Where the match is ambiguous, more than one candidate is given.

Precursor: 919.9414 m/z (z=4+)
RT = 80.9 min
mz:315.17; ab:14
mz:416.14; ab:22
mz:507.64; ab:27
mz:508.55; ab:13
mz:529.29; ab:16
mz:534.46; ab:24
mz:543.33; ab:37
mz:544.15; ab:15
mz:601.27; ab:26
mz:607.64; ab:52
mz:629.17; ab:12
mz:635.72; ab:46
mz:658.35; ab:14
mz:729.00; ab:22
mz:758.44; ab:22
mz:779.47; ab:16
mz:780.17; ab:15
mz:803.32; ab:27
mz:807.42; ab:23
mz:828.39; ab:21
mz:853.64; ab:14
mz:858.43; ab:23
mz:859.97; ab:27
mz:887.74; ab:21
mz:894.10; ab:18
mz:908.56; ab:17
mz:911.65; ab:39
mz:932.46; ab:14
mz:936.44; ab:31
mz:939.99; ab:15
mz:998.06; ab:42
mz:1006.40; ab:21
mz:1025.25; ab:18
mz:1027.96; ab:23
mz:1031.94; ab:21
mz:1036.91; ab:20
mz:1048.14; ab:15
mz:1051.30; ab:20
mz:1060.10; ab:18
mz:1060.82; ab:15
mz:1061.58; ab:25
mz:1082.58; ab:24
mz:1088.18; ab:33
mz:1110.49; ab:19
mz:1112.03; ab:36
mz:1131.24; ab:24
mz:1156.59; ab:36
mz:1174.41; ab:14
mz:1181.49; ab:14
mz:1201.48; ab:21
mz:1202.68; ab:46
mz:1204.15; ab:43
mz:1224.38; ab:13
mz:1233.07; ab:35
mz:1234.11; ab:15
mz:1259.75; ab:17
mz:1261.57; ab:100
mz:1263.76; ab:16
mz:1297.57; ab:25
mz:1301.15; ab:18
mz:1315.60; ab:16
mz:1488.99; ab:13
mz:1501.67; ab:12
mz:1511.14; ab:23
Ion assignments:
  416.14 y3 +LQR
  529.29 y4 +L
  658.35 y5 +E
  1201.48 y9
  803.32 y13^2
  859.97 y14^2 +L
  1031.94 y17^2 +QES
  1060.82 y18^2 +G
  1204.15 y20^2 +WT
  828.39 b6
  543.33 b9^2 +GEA
  1156.59 b10 +A
  936.44 b17^2
  1036.91 b19^2 +SL
  1181.49 b22^2 +SDS
  601.27 y9^2 or a4
Possible identities:
1. (+229.16)-VAQTQAGEAAGGWTGQESLSDSDPEMWELLQR, probability 90%
Modifications: a TMT 6/10/11-plex tag on the N-terminus
Chemical formula: C154[13C]4H243N42[15N]O56S
Calculated monoisotopic mass: 3675.7314 Da
Mass error: +1.4 ppm
Intensity explained: 25%
Bonds covered: 14 of 31
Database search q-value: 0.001
Neutral mass: 3675.736 Da

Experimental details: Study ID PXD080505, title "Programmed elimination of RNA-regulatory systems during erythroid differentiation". The study's record names Homo sapiens and Mus musculus. Protease: trypsin. Fragmentation: CID. The fragment scans are low resolution (about ±0.5 m/z).